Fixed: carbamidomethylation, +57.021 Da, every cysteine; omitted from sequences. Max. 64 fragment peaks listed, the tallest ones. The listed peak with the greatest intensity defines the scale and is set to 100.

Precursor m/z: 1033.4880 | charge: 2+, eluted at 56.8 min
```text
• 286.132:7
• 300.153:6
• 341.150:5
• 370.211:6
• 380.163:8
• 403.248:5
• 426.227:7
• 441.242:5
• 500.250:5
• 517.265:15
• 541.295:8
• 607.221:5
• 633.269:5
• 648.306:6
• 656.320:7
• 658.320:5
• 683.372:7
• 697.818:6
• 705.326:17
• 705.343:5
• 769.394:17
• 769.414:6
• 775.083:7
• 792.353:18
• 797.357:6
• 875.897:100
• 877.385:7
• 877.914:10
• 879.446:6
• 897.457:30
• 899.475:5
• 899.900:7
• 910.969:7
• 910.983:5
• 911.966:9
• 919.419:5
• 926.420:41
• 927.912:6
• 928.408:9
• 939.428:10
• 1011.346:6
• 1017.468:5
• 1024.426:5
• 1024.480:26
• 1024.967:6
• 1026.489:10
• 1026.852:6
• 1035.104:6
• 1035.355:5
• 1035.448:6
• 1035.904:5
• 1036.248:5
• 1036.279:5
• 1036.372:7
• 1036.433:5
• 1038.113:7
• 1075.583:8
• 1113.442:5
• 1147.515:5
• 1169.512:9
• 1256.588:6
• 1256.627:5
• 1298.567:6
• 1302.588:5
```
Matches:
1. TLTPAGDLQETFSGMDQVR: confident, 99%
Modifications: none; Calculated mass: 2064.9786 Da; Error: -8.3 ppm; Matched intensity: 53%; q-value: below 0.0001; Order not shown by the fragments: T1-L2, P4-G6, D16-R19
Fragment annotation: 875.897 is y16^2+; 926.420 is y17^2+; 897.457 is b9; 1024.480 is precursor-H2O^2+; 792.353 is y7; 705.326 is y6; 517.265 is y4; 1026.489 is b10; 939.428 is y8; 1169.512 is y10; 541.295 is b6; 656.320 is b7; 1024.967 is precursor-NH3^2+; 879.446 is b9-H2O; 648.306 is y5; 769.414 is b8; 500.250 is y4-NH3; 1256.627 is b12-H2O

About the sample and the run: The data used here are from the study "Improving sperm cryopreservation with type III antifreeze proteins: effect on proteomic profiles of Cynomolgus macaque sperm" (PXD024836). The sample: organism: Macaca fascicularis; material: sperm. Proteins were subjected to digestion with trypsin. Acquisition instrument: timsTOF Pro.